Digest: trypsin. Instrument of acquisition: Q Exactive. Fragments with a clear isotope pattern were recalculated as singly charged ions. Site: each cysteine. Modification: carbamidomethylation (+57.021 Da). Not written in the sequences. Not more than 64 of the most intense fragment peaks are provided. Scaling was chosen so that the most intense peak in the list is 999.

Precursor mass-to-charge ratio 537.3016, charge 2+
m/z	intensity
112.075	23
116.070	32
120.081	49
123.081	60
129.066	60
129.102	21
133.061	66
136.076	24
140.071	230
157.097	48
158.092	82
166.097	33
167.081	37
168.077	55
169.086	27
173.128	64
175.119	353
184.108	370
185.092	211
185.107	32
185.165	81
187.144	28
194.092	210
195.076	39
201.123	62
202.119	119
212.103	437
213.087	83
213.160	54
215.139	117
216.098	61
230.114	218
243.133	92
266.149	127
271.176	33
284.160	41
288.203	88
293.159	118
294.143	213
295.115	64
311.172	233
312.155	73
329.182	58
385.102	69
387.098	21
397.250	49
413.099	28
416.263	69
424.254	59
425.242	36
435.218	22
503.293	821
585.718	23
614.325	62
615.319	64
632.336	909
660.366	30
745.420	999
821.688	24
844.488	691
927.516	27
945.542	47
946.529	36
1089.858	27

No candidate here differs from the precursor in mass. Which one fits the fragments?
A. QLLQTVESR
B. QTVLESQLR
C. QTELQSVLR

(B)

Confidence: near certain, 99%
Annotated peaks: 175.119 y(1) | 288.203 y(2) | 416.263 y(3) | 503.293 y(4) | 632.336 y(5) | 745.420 y(6) | 844.488 y(7) | 945.542 y(8) | 230.114 b(2) | 329.182 b(3) | 158.092 y(1)-17 | 271.176 y(2)-17 | 614.325 y(5)-18 | 927.516 y(8)-18 | 212.103 b(2)-18 | 213.087 b(2)-17 | 311.172 b(3)-18 | 312.155 b(3)-17 | 424.254 b(4)-18 | 425.242 b(4)-17 | 202.119 a(2) | 173.128 TV-28 internal | 185.165 VL-28 internal | 201.123 TV internal | 213.160 VL internal | 215.139 LE-28 internal | 216.098 SQ internal | 243.133 LE internal